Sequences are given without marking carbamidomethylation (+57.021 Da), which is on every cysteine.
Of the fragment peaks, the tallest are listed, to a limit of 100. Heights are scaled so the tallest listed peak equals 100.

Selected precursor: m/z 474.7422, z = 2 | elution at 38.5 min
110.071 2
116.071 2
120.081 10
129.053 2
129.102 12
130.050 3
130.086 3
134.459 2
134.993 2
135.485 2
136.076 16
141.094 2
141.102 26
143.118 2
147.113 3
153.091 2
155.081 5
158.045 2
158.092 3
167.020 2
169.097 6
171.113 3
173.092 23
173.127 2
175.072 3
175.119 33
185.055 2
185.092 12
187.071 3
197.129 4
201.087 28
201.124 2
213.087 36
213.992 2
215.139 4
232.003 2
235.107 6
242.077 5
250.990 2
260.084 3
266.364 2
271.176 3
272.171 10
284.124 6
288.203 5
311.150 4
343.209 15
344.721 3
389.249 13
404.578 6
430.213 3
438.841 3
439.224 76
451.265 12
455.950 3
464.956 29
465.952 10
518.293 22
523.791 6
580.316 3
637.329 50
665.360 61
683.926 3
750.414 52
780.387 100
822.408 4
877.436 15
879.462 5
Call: APDFETLR (firm)
Calculated monoisotopic mass: 947.4712 Da
Mass error: -1.5 ppm
Explained intensity: 54%
Taxon: Homo sapiens
Observed mass: 947.470 Da
Order taken from the database: none
Peaks accounted for:
mz,ion
120.081,immonium F
141.102,a2
158.092,y1-17
169.097,b2
175.119,y1
185.092,PD-28 internal
197.129,TL-18 internal
213.087,PD internal
215.139,TL internal
271.176,y2-17
284.124,b3
288.203,y2
389.249,y3
439.224,y7^2
518.293,y4
665.360,y5
780.387,y6
877.436,y7

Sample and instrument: The biological material was derived from Homo sapiens. Fragmentation method: HCD.